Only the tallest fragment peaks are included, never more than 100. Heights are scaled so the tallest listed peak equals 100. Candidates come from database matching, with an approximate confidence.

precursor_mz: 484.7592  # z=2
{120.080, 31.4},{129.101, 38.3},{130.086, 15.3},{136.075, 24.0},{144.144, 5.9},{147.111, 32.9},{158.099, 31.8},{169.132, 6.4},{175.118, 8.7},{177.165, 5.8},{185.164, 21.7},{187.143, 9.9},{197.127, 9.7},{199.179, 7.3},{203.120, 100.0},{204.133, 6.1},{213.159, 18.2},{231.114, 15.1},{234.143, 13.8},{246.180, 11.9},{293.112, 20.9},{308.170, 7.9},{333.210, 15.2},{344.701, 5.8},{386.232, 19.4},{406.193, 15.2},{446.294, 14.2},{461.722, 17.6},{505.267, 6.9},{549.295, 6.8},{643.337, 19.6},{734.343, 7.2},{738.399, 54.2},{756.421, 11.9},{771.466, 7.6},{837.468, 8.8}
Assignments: 147.111 (y1 +K) | 234.143 (y2 +S) | 333.210 (y3 +V) | 446.294 (y4 +I) | 738.399 (y6 +YE) | 837.468 (y7 +V) | 231.114 (b2 +MV) | 129.101 (y1-H2O) | 130.086 (y1-NH3) | 203.120 (a2) | 185.164 (internal IV-CO) | 213.159 (internal IV) | 293.112 (internal YE) | 406.193 (internal YEI) | 136.075 (imm Y)
Leading candidate: MVYEIVSK
ID confidence: 99%
Molecular formula: C44H73N9O13S; Monoisotopic mass: 967.5049 Da; Matched intensity: 62%; Bond coverage: 6 of 7; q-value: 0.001; Protein's organism: Caenorhabditis elegans; Neutral mass: 967.504 Da; Stretches of unproven order: Y3-E4

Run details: Organism of origin: Caenorhabditis elegans. Proteins were cut into peptides with trypsin. Instrument used: Orbitrap Exploris 480. Fragmentation used: HCD.